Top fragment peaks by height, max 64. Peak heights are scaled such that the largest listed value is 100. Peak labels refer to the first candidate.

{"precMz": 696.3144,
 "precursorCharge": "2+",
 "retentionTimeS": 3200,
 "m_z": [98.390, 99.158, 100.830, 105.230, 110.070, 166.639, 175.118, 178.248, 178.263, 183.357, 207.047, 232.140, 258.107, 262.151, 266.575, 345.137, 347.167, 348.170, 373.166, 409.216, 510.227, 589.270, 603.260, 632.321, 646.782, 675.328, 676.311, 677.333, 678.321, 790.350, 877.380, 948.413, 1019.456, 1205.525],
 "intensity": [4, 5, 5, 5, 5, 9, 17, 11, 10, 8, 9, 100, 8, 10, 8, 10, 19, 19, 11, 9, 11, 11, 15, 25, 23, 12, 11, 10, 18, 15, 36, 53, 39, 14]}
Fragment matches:
175.118: y1 +R
262.151: y2 +S
409.216: y3 +F
675.328: y5 +EH
790.350: y6 +D
877.380: y7 +S
948.413: y8 +A
1019.456: y9 +A
510.227: y9++
1205.525: y11 +GE
603.260: y11++
646.782: y12++ +S
373.166: b4
258.107: internal GEA
110.070: imm H
Hits: {"VSGEAASDEHFSR": "99%"}
Modifications: none; Formula: C57H86N18O23; Precursor error: +2.1 ppm; Share of listed intensity explained: 49%; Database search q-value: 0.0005; Precursor neutral mass: 1390.614 Da; Residues whose order the peaks leave open: G3-E4, E9-H10

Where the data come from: Proteolysis: trypsin. Method used for fragmentation: HCD.